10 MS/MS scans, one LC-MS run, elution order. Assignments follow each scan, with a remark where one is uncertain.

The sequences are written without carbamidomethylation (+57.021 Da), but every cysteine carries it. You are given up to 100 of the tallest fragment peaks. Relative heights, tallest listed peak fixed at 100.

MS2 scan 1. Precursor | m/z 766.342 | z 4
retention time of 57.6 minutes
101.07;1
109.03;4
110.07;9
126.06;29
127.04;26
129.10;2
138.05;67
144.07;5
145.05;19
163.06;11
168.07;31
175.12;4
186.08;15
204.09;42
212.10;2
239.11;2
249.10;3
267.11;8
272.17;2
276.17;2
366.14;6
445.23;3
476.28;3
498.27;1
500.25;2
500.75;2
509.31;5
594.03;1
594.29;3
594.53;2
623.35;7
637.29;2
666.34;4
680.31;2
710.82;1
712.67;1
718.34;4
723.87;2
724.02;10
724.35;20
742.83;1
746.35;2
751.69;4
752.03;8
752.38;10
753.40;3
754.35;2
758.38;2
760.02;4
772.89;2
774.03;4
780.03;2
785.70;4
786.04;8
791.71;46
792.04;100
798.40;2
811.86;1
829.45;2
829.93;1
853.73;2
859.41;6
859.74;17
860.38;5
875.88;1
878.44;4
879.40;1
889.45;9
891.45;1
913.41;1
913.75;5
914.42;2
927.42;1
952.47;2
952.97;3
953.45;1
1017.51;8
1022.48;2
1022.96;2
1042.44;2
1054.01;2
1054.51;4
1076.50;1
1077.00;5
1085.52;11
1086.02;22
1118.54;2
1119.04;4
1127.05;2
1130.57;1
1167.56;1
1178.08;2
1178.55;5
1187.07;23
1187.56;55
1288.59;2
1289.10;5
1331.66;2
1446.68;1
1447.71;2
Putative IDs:
1) HEN[Glycan:HexNAc2Hex3]NTKDNSIQHEFSLTR (90%)
Explained intensity: 61% | Protein: Thy-1 membrane glycoprotein (Thy1, P01831)
Ions assigned:
m/z 792.04: Y1 3+ iso1
m/z 138.05: HexNAc fragment oxonium
m/z 791.71: Y1 3+
m/z 204.09: HexNAc oxonium
m/z 168.07: HexNAc-2H2O oxonium
m/z 1187.07: Y1 2+
m/z 1086.02: Y0 2+ iso1
m/z 724.35: b6
m/z 186.08: HexNAc-H2O oxonium
m/z 1085.52: Y0 2+
m/z 724.02: Y0 3+
m/z 110.07: imm(H)
m/z 889.45: y7
m/z 267.11: b2
m/z 1017.51: y8
m/z 623.35: y5
m/z 366.14: HexHexNAc oxonium
m/z 859.41: Y2 3+
m/z 144.07: HexNAc fragment oxonium
m/z 175.12: y1
m/z 666.34: y11 2+
m/z 952.97: y16 2+ iso1
m/z 594.29: Y1 4+ iso1
m/z 445.23: y7 2+
m/z 249.10: b2-H2O
m/z 476.28: y4
m/z 1331.66: y11
m/z 952.47: y16 2+
m/z 500.75: y8-NH3 2+
m/z 500.25: y8-H2O 2+
m/z 239.11: a2
m/z 276.17: y2
m/z 1288.59: Y2 2+
m/z 101.07: imm(Q)
m/z 1130.57: y9
m/z 594.03: Y1 4+
m/z 1446.68: y12
m/z 913.41: Y3 3+

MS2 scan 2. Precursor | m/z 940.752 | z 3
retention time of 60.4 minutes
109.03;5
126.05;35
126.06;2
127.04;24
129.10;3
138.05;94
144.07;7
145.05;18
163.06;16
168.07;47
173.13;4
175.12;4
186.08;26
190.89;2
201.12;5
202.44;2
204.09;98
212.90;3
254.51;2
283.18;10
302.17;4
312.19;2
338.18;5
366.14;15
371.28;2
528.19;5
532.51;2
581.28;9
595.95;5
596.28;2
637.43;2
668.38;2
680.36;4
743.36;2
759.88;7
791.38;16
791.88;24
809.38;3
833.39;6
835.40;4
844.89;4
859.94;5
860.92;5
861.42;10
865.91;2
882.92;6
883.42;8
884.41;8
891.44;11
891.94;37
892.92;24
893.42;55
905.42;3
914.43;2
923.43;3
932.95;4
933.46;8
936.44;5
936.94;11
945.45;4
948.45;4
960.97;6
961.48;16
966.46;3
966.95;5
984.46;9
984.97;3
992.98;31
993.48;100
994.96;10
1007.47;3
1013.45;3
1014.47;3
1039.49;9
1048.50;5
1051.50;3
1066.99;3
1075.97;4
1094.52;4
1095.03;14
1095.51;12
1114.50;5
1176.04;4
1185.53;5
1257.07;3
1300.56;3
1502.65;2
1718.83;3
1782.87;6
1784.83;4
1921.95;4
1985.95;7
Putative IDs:
1) ISPGKNATGM[Oxidation]EVGWYR with an N-glycan of about 1038 Da, composition not settled (90%)
Ions assigned:
m/z 204.09: HexNAc oxonium
m/z 138.05: HexNAc fragment oxonium
m/z 168.07: HexNAc-2H2O oxonium
m/z 992.98: Y1 2+
m/z 186.08: HexNAc-H2O oxonium
m/z 791.38: y14 2+
m/z 366.14: HexHexNAc oxonium
m/z 891.44: Y0 2+
m/z 283.18: internal PGK
m/z 581.28: y4
m/z 144.07: HexNAc fragment oxonium
m/z 1114.50: y9
m/z 1185.53: y10
m/z 338.18: y2
m/z 528.19: Hex2HexNAc oxonium
m/z 201.12: b2
m/z 1094.52: Y2 2+
m/z 680.36: y5
m/z 175.12: y1
m/z 173.13: a2
m/z 1013.45: y8
m/z 809.38: y6
m/z 668.38: b7

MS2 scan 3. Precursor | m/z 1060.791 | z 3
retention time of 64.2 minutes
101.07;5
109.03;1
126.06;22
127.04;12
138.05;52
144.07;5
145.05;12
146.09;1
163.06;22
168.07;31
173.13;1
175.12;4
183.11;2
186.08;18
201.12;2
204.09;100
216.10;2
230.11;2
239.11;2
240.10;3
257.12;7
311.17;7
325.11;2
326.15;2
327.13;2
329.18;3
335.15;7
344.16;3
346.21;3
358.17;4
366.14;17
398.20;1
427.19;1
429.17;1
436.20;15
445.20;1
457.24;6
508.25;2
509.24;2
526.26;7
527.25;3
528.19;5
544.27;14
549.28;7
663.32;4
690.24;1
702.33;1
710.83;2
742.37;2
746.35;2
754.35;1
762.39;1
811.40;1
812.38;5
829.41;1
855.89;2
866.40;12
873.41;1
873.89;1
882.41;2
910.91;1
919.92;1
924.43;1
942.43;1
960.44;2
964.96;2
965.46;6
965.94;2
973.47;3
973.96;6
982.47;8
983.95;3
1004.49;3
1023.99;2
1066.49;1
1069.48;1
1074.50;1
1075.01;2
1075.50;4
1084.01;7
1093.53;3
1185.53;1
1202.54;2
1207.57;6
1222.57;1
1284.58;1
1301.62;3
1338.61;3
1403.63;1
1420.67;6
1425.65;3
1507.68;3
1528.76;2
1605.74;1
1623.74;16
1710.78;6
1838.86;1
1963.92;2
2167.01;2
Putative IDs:
1) VTQQSPTSMNQVN[Glycan:HexNAc2Hex5]LTCR (90%)
Explained intensity: 68%
Ions assigned:
m/z 204.09: HexNAc oxonium
m/z 138.05: HexNAc fragment oxonium
m/z 168.07: HexNAc-2H2O oxonium
m/z 186.08: HexNAc-H2O oxonium
m/z 366.14: HexHexNAc oxonium
m/z 436.20: y3
m/z 544.27: b5
m/z 982.47: Y0 2+
m/z 257.12: internal QQ
m/z 549.28: y4
m/z 335.15: y2
m/z 526.26: b5-H2O
m/z 1084.01: Y1 2+
m/z 311.17: b3-H2O
m/z 1420.67: y12
m/z 457.24: b4
m/z 812.38: b8-NH3
m/z 528.19: Hex2HexNAc oxonium
m/z 144.07: HexNAc fragment oxonium
m/z 101.07: imm(Q)
m/z 175.12: y1
m/z 663.32: y5
m/z 358.17: internal TQQ
m/z 527.25: b5-NH3
m/z 1301.62: b12
m/z 329.18: b3
m/z 344.16: internal QQS
m/z 1004.49: y8
m/z 1963.92: Y0
m/z 230.11: internal TQ
m/z 183.11: b2-H2O
m/z 960.44: b9
m/z 1202.54: b11
m/z 216.10: internal QS
m/z 2167.01: Y1
m/z 710.83: y12 2+
m/z 742.37: b7
m/z 326.15: internal QQS-H2O
m/z 201.12: b2
m/z 882.41: y15 2+
m/z 762.39: y6
m/z 942.43: b9-H2O
m/z 873.89: y15-NH3 2+
m/z 1403.63: y12-NH3
m/z 1074.50: b10
m/z 445.20: internal TQQS
m/z 924.43: y16-NH3 2+
m/z 811.40: b8-H2O
m/z 754.35: y13 2+
m/z 1284.58: b12-NH3
m/z 1222.57: y10
m/z 1185.53: b11-NH3
m/z 173.13: a2
m/z 702.33: y12-NH3 2+

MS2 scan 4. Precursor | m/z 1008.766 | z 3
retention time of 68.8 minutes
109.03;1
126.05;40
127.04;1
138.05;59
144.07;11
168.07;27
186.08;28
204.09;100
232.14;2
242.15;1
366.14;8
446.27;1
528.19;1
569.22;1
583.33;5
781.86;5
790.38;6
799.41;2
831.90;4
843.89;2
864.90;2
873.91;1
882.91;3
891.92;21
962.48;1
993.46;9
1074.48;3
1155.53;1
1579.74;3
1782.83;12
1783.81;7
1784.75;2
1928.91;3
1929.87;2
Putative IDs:
1) IQDFN[Glycan:HexNAc4Hex3Fuc1]YTDHTLGR (90%)
Explained intensity: 80% | Protein: Gamma-aminobutyric acid type B receptor subunit 2 (Gabbr2, Q80T41)
Ions assigned:
m/z 204.09: HexNAc oxonium
m/z 138.05: HexNAc fragment oxonium
m/z 186.08: HexNAc-H2O oxonium
m/z 168.07: HexNAc-2H2O oxonium
m/z 891.92: Y1 2+
m/z 1782.83: Y1
m/z 144.07: HexNAc fragment oxonium
m/z 993.46: Y2 2+
m/z 366.14: HexHexNAc oxonium
m/z 790.38: Y0 2+
m/z 583.33: y5
m/z 1074.48: Y3 2+
m/z 1579.74: Y0
m/z 799.41: y7
m/z 232.14: y2
m/z 446.27: y4
m/z 962.48: y8
m/z 242.15: b2
m/z 528.19: Hex2HexNAc oxonium

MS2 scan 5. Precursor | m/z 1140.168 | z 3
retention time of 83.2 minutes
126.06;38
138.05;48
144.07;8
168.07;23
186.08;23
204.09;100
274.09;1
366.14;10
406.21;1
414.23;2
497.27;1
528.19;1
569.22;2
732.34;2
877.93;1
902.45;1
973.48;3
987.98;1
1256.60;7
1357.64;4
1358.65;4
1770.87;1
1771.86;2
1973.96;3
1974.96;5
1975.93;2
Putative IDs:
1) ISNVTPADAGIYYCVK plus an N-glycan near 1648 Da; its composition is open (90%)
Ions assigned:
m/z 204.09: HexNAc oxonium
m/z 138.05: HexNAc fragment oxonium
m/z 168.07: HexNAc-2H2O oxonium
m/z 186.08: HexNAc-H2O oxonium
m/z 366.14: HexHexNAc oxonium
m/z 144.07: HexNAc fragment oxonium
m/z 1256.60: y11
m/z 1974.96: Y1 iso1
m/z 1358.65: y12 iso1
m/z 1357.64: y12
m/z 1973.96: Y1
m/z 973.48: y8
m/z 1771.86: Y0 iso1
m/z 732.34: y5
m/z 414.23: b4
m/z 1770.87: Y0
m/z 497.27: b5-H2O
m/z 902.45: y7
m/z 528.19: Hex2HexNAc oxonium
m/z 406.21: y3

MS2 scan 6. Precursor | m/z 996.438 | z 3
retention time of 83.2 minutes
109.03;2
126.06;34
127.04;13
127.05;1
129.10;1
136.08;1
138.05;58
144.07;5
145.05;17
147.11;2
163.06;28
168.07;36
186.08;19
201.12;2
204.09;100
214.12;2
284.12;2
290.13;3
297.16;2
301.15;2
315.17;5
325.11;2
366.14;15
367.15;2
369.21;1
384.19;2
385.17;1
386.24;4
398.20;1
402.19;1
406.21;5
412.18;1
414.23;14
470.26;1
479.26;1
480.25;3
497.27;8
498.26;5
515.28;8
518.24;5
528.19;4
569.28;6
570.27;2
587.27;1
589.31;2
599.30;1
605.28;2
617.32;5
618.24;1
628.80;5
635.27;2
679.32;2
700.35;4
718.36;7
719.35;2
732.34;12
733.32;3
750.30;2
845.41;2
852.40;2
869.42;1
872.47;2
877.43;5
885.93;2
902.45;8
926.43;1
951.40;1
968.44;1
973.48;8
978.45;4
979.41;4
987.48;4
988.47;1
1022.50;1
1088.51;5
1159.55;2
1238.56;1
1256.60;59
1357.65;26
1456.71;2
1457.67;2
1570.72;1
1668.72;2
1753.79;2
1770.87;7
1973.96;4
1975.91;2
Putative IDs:
1) ISN[Glycan:HexNAc2Hex5]VTPADAGIYYCVK (90%)
Explained intensity: 72% | Protein: Tyrosine-protein phosphatase non-receptor type substrate 1 (Sirpa, P97797)
Ions assigned:
m/z 204.09: HexNAc oxonium
m/z 1256.60: y11
m/z 138.05: HexNAc fragment oxonium
m/z 168.07: HexNAc-2H2O oxonium
m/z 1357.65: y12
m/z 186.08: HexNAc-H2O oxonium
m/z 366.14: HexHexNAc oxonium
m/z 414.23: b4
m/z 732.34: y5
m/z 902.45: y7
m/z 515.28: b5
m/z 973.48: y8
m/z 497.27: b5-H2O
m/z 1770.87: Y0
m/z 569.28: y4
m/z 1088.51: y9
m/z 144.07: HexNAc fragment oxonium
m/z 406.21: y3
m/z 315.17: b3
m/z 498.26: b5-NH3
m/z 628.80: y11 2+
m/z 1973.96: Y1
m/z 386.24: a4
m/z 987.48: Y1 2+
m/z 528.19: Hex2HexNAc oxonium
m/z 1159.55: y10
m/z 1456.71: y13
m/z 885.93: Y0 2+
m/z 679.32: y12 2+
m/z 147.11: y1
m/z 214.12: internal NV
m/z 845.41: y6
m/z 201.12: b2
m/z 301.15: internal SNV
m/z 284.12: internal PAD
m/z 852.40: b9-NH3
m/z 297.16: b3-H2O
m/z 369.21: internal VTPA
m/z 136.08: imm(Y)
m/z 129.10: y1-H2O
m/z 1022.50: b11-NH3
m/z 385.17: internal TPAD
m/z 402.19: internal SNVT
m/z 412.18: internal PADAG

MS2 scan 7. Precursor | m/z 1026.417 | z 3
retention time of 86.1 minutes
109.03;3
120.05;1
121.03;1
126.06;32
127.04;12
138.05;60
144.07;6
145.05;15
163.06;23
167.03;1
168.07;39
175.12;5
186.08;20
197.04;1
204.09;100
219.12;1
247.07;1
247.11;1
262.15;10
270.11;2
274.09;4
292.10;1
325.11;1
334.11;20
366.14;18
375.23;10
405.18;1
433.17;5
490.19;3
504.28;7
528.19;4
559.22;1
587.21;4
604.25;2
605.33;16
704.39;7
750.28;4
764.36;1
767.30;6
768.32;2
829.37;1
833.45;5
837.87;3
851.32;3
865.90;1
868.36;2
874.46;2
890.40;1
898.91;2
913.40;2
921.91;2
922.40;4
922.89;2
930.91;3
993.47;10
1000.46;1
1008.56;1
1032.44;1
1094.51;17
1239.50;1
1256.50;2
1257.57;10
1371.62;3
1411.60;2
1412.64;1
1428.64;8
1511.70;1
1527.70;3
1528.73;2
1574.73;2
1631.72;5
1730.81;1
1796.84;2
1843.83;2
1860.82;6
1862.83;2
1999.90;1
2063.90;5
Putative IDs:
1) DAM[Oxidation]VGNYTCEVTELSR carrying about 1216 Da of N-glycan of unsettled composition (90%)
Ions assigned:
m/z 204.09: HexNAc oxonium
m/z 138.05: HexNAc fragment oxonium
m/z 168.07: HexNAc-2H2O oxonium
m/z 334.11: b3
m/z 186.08: HexNAc-H2O oxonium
m/z 366.14: HexHexNAc oxonium
m/z 1094.51: y9
m/z 605.33: y5
m/z 993.47: y8
m/z 1257.57: y10
m/z 262.15: y2
m/z 375.23: y3
m/z 1428.64: y12
m/z 704.39: y6
m/z 504.28: y4
m/z 1860.82: Y0
m/z 767.30: b7
m/z 144.07: HexNAc fragment oxonium
m/z 175.12: y1
m/z 2063.90: Y1
m/z 833.45: y7
m/z 433.17: b4
m/z 528.19: Hex2HexNAc oxonium
m/z 587.21: b6-NH3
m/z 750.28: b7-NH3
m/z 930.91: Y0 2+
m/z 1527.70: y13
m/z 1371.62: y11
m/z 490.19: b5
m/z 837.87: y14 2+
m/z 851.32: b8-NH3
m/z 1411.60: y12-NH3
m/z 270.11: b3-CH4SO
m/z 868.36: b8
m/z 604.25: b6
m/z 1256.50: b11
m/z 405.18: a4
m/z 764.36: y13 2+
m/z 219.12: internal M[Oxidation]V-CO
m/z 1032.44: Y1 2+
m/z 829.37: y14-NH3 2+
m/z 247.11: internal M[Oxidation]V

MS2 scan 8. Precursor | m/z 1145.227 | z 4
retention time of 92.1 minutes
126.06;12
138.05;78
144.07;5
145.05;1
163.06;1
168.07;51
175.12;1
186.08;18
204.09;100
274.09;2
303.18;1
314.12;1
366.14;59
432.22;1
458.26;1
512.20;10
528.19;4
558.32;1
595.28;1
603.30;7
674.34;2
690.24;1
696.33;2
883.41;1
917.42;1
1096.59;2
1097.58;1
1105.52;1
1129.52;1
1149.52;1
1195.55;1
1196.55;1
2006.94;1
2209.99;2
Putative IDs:
1) AVISMLNETMNEAPEETK carrying about 2571 Da of N-glycan of unsettled composition (90%)
Ions assigned:
m/z 204.09: HexNAc oxonium
m/z 138.05: HexNAc fragment oxonium
m/z 366.14: HexHexNAc oxonium
m/z 168.07: HexNAc-2H2O oxonium
m/z 186.08: HexNAc-H2O oxonium
m/z 512.20: HexHexNAcFuc oxonium
m/z 603.30: y5
m/z 144.07: HexNAc fragment oxonium
m/z 528.19: Hex2HexNAc oxonium
m/z 2209.99: Y1
m/z 274.09: NeuAc-H2O oxonium
m/z 674.34: y6
m/z 1149.52: y10
m/z 1105.52: Y1 2+
m/z 2006.94: Y0
m/z 917.42: y8

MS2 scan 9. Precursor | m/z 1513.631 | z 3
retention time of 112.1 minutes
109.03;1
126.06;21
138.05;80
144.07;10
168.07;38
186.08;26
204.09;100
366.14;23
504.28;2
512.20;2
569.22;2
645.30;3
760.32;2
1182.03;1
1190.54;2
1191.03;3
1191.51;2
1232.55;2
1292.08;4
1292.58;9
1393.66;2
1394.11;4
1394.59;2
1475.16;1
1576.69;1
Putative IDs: unidentified

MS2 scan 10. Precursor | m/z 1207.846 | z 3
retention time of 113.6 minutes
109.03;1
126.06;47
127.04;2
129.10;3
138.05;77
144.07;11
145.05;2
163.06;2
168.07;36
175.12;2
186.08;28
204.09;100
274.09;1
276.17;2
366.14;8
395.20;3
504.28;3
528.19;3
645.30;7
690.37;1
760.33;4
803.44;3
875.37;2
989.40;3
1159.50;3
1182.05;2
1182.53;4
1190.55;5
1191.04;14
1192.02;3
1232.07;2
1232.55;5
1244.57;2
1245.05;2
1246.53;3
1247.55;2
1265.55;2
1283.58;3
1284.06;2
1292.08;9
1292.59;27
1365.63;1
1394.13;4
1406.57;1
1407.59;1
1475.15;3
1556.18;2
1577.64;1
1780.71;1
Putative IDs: no peptide assigned

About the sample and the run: The sample material stems from Mus musculus. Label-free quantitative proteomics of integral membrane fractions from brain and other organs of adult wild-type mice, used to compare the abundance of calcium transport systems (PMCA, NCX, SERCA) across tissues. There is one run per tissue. Conditions of this sample: genotype: wild type; material: forebrain; extract: integral membrane fraction (carbonate-extracted); time: adult. Digestion: trypsin.